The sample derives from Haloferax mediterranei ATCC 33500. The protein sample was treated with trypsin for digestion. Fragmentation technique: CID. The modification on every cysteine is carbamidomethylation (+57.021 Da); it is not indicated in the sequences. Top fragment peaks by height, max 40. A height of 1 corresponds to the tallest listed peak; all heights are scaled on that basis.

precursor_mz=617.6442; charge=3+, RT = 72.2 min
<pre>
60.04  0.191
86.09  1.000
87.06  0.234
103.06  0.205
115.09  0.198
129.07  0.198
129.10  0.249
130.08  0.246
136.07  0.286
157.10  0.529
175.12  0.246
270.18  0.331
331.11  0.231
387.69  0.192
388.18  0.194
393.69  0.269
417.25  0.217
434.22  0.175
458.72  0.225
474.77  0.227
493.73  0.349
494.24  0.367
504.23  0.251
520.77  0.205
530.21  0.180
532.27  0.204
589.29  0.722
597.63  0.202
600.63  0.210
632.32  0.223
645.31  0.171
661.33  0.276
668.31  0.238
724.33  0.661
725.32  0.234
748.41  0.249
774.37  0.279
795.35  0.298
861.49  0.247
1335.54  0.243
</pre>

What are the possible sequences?
[Carbamyl]-LLVGHGAGISENAGDELR
Confidence in the match: good, 90%
Could also be: none

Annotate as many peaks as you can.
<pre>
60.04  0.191 [none]
86.09  1.000 [imm L/I]
87.06  0.234 [none]
103.06  0.205 [none]
115.09  0.198 [none]
129.07  0.198 [internal-GA]
129.10  0.249 [a(1)]
130.08  0.246 [none]
136.07  0.286 [none]
157.10  0.529 [b(1)]
175.12  0.246 [y(1)]
270.18  0.331 [b(2)]
331.11  0.231 [none]
387.69  0.192 [y(7)(2+)]
388.18  0.194 [none]
393.69  0.269 [none]
417.25  0.217 [y(3)]
434.22  0.175 [none]
458.72  0.225 [none]
474.77  0.227 [b(10)(2+)]
493.73  0.349 [none]
494.24  0.367 [none]
504.23  0.251 [none]
520.77  0.205 [none]
530.21  0.180 [none]
532.27  0.204 [y(4)]
589.29  0.722 [y(5)]
597.63  0.202 [none]
600.63  0.210 [none]
632.32  0.223 [none]
645.31  0.171 [none]
661.33  0.276 [none]
668.31  0.238 [none]
724.33  0.661 [none]
725.32  0.234 [none]
748.41  0.249 [b(8)]
774.37  0.279 [y(7)]
795.35  0.298 [none]
861.49  0.247 [b(9)]
1335.54  0.243 [none]
</pre>

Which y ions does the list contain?
y1, y3, y4, y5 and y7.